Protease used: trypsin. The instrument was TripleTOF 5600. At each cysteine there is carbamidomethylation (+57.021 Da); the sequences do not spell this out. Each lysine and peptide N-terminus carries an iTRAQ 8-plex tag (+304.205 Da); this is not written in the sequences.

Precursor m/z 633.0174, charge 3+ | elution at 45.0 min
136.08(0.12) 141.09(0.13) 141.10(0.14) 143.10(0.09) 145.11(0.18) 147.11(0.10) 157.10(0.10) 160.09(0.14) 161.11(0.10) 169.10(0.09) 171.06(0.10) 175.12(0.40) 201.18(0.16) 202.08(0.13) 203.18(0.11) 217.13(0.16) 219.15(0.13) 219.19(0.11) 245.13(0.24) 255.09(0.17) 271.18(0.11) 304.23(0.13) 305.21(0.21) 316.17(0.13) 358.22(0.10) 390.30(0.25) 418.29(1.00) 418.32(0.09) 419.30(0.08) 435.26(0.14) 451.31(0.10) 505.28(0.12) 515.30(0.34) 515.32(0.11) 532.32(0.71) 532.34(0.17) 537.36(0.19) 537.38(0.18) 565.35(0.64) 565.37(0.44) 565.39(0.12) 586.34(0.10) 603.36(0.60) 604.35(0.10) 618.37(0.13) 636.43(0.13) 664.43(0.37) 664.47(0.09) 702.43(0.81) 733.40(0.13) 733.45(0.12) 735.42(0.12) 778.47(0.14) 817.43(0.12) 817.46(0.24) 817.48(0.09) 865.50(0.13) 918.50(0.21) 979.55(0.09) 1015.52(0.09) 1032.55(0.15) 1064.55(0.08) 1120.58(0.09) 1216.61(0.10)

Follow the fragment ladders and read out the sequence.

The precursor at m/z 633.0174 with charge 3+ has a neutral mass of 1896.030 Da.

y ions in order from the C-terminus, measured from water plus a proton (19.018):
y1 175.12: +156.10 = R
y3 435.26: +260.14 = possibly F + L/I (order not shown)
y4 532.32: +97.06 = P
y5 603.36: +71.04 = A
y6 702.43: +99.07 = V
y7 817.46: +115.03 = D
y8 918.50: +101.04 = T
y9 1032.55: +114.05 = N
MH+ exceeds the last y ion by 864.49, corresponding to an unassigned stretch

b ladder as read from the N-terminus, with a proton (1.007) as the base:
b1 418.29: +417.28 = L/I with the terminal +304.21
b2 565.37: +147.08 = F
b3 664.43: +99.06 = V
b4 778.47: +114.04 = N
b5 865.50: +87.03 = S
b6 979.55: +114.05 = N

What the steps support is LFVNSNTDVAP[gap 260.14]R; they leave the rest open. L = Leu or Ile.

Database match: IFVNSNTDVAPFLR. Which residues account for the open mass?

The gap of 260.14 is FL, calculated 260.152.
Total: 1896.041 Da calculated, 1896.030 Da from the precursor.

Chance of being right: 99%
Matched peaks: 141.10 = internal-AP-CO; 169.10 = internal-AP; 175.12 = y1+; 202.08 = internal-NS; 217.13 = internal-PF-CO; 245.13 = internal-PF; 271.18 = y2-NH3+; 316.17 = internal-APF; 390.30 = a1+; 418.29 = b1+; 435.26 = y3+; 515.30 = y4-NH3+; 532.32 = y4+; 537.38 = a2+; 565.37 = b2+; 586.34 = y5-NH3+; 603.36 = y5+; 636.43 = a3+; 664.43 = b3+; 702.43 = y6+; 778.47 = b4+; 817.46 = y7+; 865.50 = b5+; 918.50 = y8+; 979.55 = b6+; 1015.52 = y9-NH3+; 1032.55 = y9+; 1216.61 = y11-NH3+